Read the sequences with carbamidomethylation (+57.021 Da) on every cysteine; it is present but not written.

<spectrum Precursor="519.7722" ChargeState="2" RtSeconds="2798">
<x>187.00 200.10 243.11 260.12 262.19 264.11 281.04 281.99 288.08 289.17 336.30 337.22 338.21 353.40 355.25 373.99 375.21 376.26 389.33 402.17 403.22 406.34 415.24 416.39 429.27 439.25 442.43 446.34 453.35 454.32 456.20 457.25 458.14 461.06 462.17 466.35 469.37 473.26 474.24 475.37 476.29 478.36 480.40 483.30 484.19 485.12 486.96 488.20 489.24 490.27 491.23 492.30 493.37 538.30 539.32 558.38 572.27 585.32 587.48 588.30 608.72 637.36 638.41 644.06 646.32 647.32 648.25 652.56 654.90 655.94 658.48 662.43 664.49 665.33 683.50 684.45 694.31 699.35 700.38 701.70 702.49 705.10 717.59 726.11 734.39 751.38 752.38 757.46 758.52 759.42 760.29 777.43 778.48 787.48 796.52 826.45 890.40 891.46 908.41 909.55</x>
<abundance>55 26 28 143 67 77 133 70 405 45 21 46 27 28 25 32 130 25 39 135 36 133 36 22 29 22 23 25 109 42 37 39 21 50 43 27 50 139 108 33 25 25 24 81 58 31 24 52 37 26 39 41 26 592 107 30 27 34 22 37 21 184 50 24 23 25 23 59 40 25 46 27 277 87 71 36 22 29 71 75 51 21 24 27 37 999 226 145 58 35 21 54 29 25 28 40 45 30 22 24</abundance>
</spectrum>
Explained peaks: 260.12: a2+; 262.19: y2+; 288.08: b2+; 375.21: y3+; 402.17: b3+; 403.22: b3+ M+1; 473.26: a4+; 483.30: b4-H2O+; 538.30: y4+; 539.32: y4+ M+1; 637.36: y5+; 638.41: y5+ M+1; 646.32: b5-H2O+; 647.32: b5-NH3+; 734.39: y6-NH3+; 751.38: y6+; 752.38: y6+ M+1; 777.43: b6+; 778.48: b6+ M+1
Putative peptide: TWNVYISR [secure, 99%]
Molecular formula: C48H71N13O13
Monoisotopic mass: 1037.5294 Da
Share of listed intensity explained: 49%
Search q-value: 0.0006
Neutral mass: 1037.530 Da

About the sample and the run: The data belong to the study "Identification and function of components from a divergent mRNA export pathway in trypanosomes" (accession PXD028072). The biological material was derived from Trypanosoma cruzi Dm28c. Affinity-purified proteins were run into 4–12% NuPAGE gel, silver-stained, excised and digested in-gel with trypsin; peptides were analysed by nano LC-MS/MS on C18 with an Orbitrap (data-dependent CID). Conditions of this sample: strain: Dm28c; treatment: pull-down bait TcSub2. Proteolysis was carried out with trypsin. Mass spectrometer: LTQ Orbitrap XL ETD. Expect fragment mass errors of up to 0.5 m/z.